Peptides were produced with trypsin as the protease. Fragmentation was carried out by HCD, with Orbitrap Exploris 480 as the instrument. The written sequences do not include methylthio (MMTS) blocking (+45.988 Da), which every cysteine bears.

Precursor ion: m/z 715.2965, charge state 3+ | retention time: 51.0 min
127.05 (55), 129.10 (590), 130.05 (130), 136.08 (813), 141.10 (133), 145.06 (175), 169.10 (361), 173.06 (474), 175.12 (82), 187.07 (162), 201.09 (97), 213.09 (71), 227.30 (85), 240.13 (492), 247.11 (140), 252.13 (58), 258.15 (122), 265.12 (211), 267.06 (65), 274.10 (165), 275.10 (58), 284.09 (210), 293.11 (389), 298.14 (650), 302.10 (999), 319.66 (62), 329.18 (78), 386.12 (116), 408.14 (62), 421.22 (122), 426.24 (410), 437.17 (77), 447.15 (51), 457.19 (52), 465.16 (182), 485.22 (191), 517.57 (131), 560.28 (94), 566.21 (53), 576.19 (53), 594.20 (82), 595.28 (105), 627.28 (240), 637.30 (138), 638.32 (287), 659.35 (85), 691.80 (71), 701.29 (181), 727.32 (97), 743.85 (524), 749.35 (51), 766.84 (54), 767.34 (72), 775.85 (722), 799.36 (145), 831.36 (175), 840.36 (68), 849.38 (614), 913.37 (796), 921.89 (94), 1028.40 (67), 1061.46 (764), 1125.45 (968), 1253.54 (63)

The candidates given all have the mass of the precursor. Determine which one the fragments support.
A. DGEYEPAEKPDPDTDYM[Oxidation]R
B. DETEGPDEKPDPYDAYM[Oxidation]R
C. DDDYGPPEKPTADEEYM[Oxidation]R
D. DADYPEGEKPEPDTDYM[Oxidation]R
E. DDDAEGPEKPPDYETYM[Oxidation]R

A

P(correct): 0.99
Labelled peaks: 302.10: b3, 1125.45: y9, 136.08: Y immonium, 913.37: y7, 1061.46: y9-CH4SO, 775.85: y13++, 298.14: int. EPA, 849.38: y7-CH4SO, 743.85: y13-CH4SO++, 240.13: int. EK-H2O, 173.06: b2, 426.24: int. PAEK, 293.11: int. EY, 169.10: int. PA, 638.32: int. PAEKPD, 627.28: y10++, 265.12: int. EY-CO, 284.09: b3-H2O, 485.22: y3, 465.16: b4, 701.29: y5, 145.06: a2, 831.36: y14-H2O++, 274.10: a3, 187.07: int. GE, 637.30: y5-CH4SO, 141.10: int. PA-CO, 258.15: int. EK, 421.22: y3-CH4SO, 595.28: y10-CH4SO++, 727.32: y12++, 201.09: int. AE, 921.89: y15++, 175.12: y1, 594.20: b5, 329.18: int. AEK, 437.17: a4, 767.34: y13-H2O++ 13C, 213.09: int. PD, 691.80: y11++, 840.36: y14++, 1028.40: y8, 1253.54: y10, 275.10: int. EY-H2O, 766.84: y13-H2O++, 576.19: b5-H2O, 566.21: a5, 457.19: y7++, 447.15: b4-H2O